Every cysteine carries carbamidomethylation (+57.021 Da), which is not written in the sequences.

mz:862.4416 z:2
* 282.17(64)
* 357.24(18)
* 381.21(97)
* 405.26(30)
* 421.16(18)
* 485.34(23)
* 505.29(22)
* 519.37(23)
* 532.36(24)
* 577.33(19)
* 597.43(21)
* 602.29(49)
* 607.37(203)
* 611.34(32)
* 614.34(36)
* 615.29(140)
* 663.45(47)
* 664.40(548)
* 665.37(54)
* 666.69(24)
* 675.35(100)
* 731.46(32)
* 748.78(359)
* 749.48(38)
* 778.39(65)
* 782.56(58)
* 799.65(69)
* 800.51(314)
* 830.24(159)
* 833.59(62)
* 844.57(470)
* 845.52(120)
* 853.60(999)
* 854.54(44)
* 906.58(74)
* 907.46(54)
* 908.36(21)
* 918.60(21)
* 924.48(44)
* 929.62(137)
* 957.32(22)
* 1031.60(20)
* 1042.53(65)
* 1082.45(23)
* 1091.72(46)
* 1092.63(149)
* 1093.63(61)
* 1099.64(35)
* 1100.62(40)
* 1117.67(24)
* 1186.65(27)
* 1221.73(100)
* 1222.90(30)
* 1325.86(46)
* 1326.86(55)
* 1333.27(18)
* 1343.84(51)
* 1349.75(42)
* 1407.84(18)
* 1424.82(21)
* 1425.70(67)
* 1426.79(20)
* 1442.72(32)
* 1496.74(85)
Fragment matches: {"y2+": 282.17, "y3+": 381.21, "y5+": 607.37, "y6+": 664.40, "y7+": 800.51, "y8+": 929.62, "y9+": 1092.63, "y10+": 1221.73, "y10++": 611.34, "y11+": 1349.75, "y11++": 675.35, "y12+": 1496.74, "y12++": 748.78, "b7+": 924.48, "b9+": 1117.67, "b12+": 1442.72, "y7-H2O+": 782.56, "b3-H2O+": 357.24, "b4-H2O+": 485.34, "b5-H2O+": 614.34, "b5-NH3+": 615.29, "b6-NH3+": 778.39, "b7-H2O+": 906.58, "b8-H2O+": 1042.53, "b9-H2O+": 1099.64, "b9-NH3+": 1100.62, "b12-H2O+": 1424.82, "b12-NH3+": 1425.70, "a10+": 1186.65, "precursor-H2O++": 853.60, "y6+ isotope": 665.37, "y9+ isotope": 1093.63, "y10+ isotope": 1222.90, "b12-NH3+ isotope": 1426.79}
Putative IDs:
1. QVFQEYEK[Label:13C(6)15N(2)]GPEVPR[Label:13C(6)15N(4)] | 99%
Theoretical neutral mass: 1722.8696 Da; Error: -0.6 ppm; Intensity explained: 71%; From protein: Ribosomal RNA small subunit methyltransferase H (rsmH, A6QG79); Order taken from the database: Q1-V2, P10-E11, P13-R14

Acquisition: The material is from Staphylococcus aureus subsp. aureus str. Newman. Recorded for this sample: strain: Newman; material: cells; medium: chemically defined medium without methionine; treatment: methionine addition after methionine deprivation; dose: 10 mM methionine. The peptides result from digestion with trypsin. Low-resolution MS/MS; allow 0.5 m/z on fragment masses.